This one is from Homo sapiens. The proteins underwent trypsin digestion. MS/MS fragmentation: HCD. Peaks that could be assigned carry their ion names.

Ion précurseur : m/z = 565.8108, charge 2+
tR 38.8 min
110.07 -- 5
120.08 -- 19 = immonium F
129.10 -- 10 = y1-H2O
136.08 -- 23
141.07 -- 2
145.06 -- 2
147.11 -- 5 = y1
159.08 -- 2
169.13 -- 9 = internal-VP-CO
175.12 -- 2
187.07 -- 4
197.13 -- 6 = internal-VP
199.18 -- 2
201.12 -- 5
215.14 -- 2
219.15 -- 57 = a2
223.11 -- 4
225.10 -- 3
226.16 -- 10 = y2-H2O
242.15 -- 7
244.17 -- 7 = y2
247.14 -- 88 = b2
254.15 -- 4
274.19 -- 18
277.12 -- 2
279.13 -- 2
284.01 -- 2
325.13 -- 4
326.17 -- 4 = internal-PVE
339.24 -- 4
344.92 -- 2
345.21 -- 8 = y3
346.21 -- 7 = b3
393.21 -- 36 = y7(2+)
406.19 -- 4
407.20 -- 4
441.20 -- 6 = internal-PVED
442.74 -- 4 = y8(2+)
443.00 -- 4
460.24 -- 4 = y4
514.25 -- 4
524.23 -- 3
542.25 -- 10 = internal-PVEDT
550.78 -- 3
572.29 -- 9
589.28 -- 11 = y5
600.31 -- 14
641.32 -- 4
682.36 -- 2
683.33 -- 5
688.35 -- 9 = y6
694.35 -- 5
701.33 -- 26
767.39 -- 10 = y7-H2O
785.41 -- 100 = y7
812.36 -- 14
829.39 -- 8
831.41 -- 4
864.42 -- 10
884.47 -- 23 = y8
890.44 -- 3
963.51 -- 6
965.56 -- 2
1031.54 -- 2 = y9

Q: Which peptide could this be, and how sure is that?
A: VFVPVEDTPK (99%)

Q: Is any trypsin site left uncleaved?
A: None present.